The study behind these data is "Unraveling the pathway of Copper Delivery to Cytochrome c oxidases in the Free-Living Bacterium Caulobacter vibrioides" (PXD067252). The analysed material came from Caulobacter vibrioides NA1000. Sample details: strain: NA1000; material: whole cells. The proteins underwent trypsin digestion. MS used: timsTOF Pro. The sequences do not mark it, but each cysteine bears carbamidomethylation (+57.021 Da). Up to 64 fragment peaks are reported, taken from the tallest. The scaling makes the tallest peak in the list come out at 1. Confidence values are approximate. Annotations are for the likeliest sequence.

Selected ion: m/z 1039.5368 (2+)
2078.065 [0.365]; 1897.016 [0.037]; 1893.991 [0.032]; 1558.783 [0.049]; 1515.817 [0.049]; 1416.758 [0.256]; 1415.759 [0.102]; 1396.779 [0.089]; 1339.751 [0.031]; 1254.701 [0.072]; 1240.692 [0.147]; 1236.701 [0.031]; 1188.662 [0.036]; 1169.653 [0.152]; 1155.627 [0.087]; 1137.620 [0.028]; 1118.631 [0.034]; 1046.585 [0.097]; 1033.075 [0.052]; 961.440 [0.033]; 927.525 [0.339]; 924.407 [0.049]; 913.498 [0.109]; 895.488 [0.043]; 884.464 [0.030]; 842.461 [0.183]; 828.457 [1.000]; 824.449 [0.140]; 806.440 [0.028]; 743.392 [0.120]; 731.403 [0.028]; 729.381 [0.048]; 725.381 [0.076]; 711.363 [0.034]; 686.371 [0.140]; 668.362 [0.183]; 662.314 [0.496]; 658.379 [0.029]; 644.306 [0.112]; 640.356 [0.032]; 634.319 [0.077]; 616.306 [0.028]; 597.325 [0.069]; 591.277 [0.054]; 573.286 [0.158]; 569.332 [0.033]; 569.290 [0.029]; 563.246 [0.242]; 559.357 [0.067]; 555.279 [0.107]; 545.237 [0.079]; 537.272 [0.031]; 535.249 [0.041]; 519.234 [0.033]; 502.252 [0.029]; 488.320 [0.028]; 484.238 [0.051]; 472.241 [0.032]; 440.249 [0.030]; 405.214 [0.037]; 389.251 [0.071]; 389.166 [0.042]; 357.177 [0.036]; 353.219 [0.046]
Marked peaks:
405.214: int. TGFV
535.249: a6
545.237: b6-H2O
563.246: b6
634.319: a7
644.306: b7-H2O
662.314: b7
961.440: b10
1046.585: y10
1188.662: y12
1416.758: y14
1515.817: y15
2078.065: p
Suggested sequence: AADTGFVPMAAPAGLEVGYIK, probable
Mods: none
Elemental formula: C95H148N22O28S
Monoisotopic mass: 2077.0554 Da
Explained intensity: 30%
Backbone bonds with an ion: 5 of 20
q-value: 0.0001
Stretches of unproven order: A1-F6, P8-M9, P12-K21